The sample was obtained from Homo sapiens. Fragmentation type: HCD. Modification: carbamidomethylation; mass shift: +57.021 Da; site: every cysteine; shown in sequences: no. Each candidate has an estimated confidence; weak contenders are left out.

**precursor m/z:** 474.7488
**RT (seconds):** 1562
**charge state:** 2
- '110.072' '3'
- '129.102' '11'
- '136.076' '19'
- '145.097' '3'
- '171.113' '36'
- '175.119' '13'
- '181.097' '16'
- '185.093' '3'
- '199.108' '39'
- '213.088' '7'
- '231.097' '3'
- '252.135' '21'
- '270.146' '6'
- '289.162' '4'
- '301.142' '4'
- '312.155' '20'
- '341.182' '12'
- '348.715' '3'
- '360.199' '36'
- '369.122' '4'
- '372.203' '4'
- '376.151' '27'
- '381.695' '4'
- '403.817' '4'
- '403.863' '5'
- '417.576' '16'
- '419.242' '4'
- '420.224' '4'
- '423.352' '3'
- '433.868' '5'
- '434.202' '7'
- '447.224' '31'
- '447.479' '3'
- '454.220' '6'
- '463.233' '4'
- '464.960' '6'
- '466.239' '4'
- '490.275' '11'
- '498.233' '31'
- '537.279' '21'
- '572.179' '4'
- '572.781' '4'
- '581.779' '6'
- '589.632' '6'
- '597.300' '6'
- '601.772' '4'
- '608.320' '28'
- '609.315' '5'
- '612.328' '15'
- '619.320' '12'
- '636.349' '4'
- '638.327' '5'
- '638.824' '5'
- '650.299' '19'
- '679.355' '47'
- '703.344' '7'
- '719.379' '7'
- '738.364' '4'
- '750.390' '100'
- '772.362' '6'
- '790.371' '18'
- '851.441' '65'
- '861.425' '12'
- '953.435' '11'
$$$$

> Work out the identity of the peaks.
171.113 a2 | 175.119 y1 | 181.097 b2-H2O | 199.108 b2 | 252.135 b3-H2O | 270.146 b3 | 341.182 b4 | 434.202 internal ANFT | 466.239 precursor-NH3++ | 537.279 y4 | 608.320 y5 | 679.355 y6 | 750.390 y7 | 851.441 y8

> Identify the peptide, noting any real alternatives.
1) PTAAANFTR	99%

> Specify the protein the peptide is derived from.
Proteasome subunit beta type-2 (PSMB2, P49721), residues 77 to 85.